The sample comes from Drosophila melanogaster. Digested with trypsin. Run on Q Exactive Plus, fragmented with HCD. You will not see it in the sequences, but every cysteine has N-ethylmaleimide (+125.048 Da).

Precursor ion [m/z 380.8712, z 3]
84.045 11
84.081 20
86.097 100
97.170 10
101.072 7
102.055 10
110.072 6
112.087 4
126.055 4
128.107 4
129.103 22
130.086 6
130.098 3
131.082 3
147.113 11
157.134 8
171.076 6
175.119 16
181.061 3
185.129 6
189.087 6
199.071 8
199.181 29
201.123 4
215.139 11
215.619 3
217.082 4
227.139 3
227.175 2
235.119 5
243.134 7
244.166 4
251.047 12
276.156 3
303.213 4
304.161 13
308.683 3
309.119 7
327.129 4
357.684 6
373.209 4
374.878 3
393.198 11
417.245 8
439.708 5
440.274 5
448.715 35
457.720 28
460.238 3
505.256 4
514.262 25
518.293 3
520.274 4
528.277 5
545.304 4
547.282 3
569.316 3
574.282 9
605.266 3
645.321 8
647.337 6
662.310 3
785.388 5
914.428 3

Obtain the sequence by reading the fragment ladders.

The precursor ion (m/z 380.8712, charge 3+) has a neutral mass of 1139.592 Da.

y ions, from the C-terminus, starting at water plus a proton (19.018):
y1 147.113: +128.095 = K
y2 303.213: +156.100 = R
y3 440.274: +137.061 = H
y4 569.316: +129.042 = E
y6 785.388: +216.072 = maybe D + T, or E + S; order not shown
y7 914.428: +129.040 = E
From: last y ion; to: whole peptide (MH+); difference: 226.17 = possibly L/I + L/I

The steps fix [gap 226.17]E[gap 216.072]EHRK, where a mass stands for residues that they leave open.

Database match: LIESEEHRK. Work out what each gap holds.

226.17 Da is LI, whose residues add up to 226.168.
216.072 Da is SE, whose residues add up to 216.075.
The whole peptide comes to 1139.593 Da, against 1139.592 measured.

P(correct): 99%
Annotation: 147.113 y1, 303.213 y2, 440.274 y3, 569.316 y4, 785.388 y6, 393.198 y6++, 914.428 y7, 457.720 y7++, 514.262 y8++, 227.175 b2, 129.103 y1-H2O, 130.086 y1-NH3, 276.156 y4-H2O++, 448.715 y7-H2O++, 505.256 y8-H2O++, 199.181 a2, 189.087 internal ES-CO, 199.071 internal ES-H2O, 215.139 internal IE-CO, 217.082 internal ES, 243.134 internal IE, 84.045 immonium E-H2O, 84.081 immonium K-NH3, 86.097 immonium L/I, 102.055 immonium E, 110.072 immonium H, 112.087 immonium R-NH3